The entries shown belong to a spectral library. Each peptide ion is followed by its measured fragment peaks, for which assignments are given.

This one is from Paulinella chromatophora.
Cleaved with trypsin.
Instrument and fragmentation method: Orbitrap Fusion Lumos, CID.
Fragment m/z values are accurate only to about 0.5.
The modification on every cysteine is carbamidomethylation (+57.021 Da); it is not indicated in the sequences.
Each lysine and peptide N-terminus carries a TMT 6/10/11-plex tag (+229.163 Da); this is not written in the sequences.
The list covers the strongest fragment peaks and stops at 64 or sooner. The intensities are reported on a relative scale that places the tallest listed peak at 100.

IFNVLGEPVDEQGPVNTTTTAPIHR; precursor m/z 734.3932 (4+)
300.21[3.5]
352.25[9.5] (b4++)
408.87[9.4] (b5++)
437.27[16.7] (b6++)
441.32[6.6]
474.26[4.6]
490.59[4.9]
491.26[3.5]
499.33[4.3]
501.87[10.1] (b7++)
518.46[3.5]
519.11[3.9]
569.48[4.8]
604.30[9.6] (b3)
645.16[93.1] (y18+++)
645.89[11.4]
646.54[3.7]
654.66[3.8]
683.20[19.9] (y13++)
684.38[6.1]
698.48[3.6]
702.92[4.7]
703.43[46.4] (b4)
704.43[13.8] (b4 M+1)
706.34[7.7]
707.21[10.2] (y20+++)
708.14[6.0]
709.26[4.6]
712.82[5.1]
713.97[5.8]
716.22[3.5]
720.01[15.9]
721.56[5.8]
722.32[8.4]
725.98[4.1]
746.83[4.9] (y14++)
780.82[4.0]
811.14[7.9]
811.89[8.7] (y15++)
814.33[5.3] (b13++)
816.39[31.7] (b5)
817.53[11.8] (b5 M+1)
818.40[4.4]
856.33[3.9]
865.28[4.8]
869.04[13.5] (y16++)
870.02[7.5]
873.49[8.2] (b6)
874.45[4.2] (b6 M+1)
918.43[12.0] (y17++)
919.23[7.6]
959.01[5.6]
964.55[5.5]
966.88[54.0] (y18++)
967.73[100.0]
1002.49[52.0] (b7)
1003.39[25.9] (b7 M+1)
1004.31[5.7]
1014.24[4.3]
1031.52[3.5] (y19++)
1052.26[5.1]
1060.47[50.5] (y20++)
1061.79[4.1]
1116.44[4.3] (y21++)
Estimated probability: 0.99

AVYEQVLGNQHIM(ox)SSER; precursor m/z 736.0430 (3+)
346.77[4.7]
400.29[4.2] (b2)
410.60[2.9]
460.40[6.1]
478.34[6.3] (y4)
515.83[2.6]
556.05[3.6]
561.24[3.1]
563.19[5.9]
573.29[5.4]
625.18[8.7] (y5)
626.09[4.0] (y5 M+1)
644.36[5.5] (y11++)
662.10[2.6]
666.33[6.4] (b10++)
667.86[2.7]
670.19[2.9]
674.22[6.9]
675.29[3.1]
692.35[5.5] (b4)
693.56[4.0]
694.18[2.4]
699.35[2.5]
703.68[6.6]
704.31[24.2]
705.03[10.3]
709.26[9.8]
710.27[4.0]
713.26[3.2]
715.02[100.0]
716.23[4.7]
721.26[4.0] (y6-NH3)
722.05[2.8]
724.57[4.6]
726.57[5.3]
727.39[6.3]
728.08[3.5]
777.34[3.0]
791.77[16.1] (b12++)
811.30[4.3]
820.43[13.8] (b5)
821.26[4.5] (b5 M+1)
822.34[3.5]
856.72[3.5]
875.40[10.6] (y7)
876.33[4.8] (y7 M+1)
898.46[4.5]
899.59[6.3]
908.83[2.8]
919.41[10.4] (b6)
920.48[4.9] (b6 M+1)
953.94[2.6]
1003.39[2.5] (y8)
1004.42[2.4]
1016.40[3.8]
1017.44[9.1]
1025.32[2.6]
1032.58[7.6] (b7)
1118.71[2.4]
1174.67[4.5]
1175.55[5.7]
1204.83[2.4]
1314.67[2.5]
1316.51[2.6]
Estimated probability: 0.99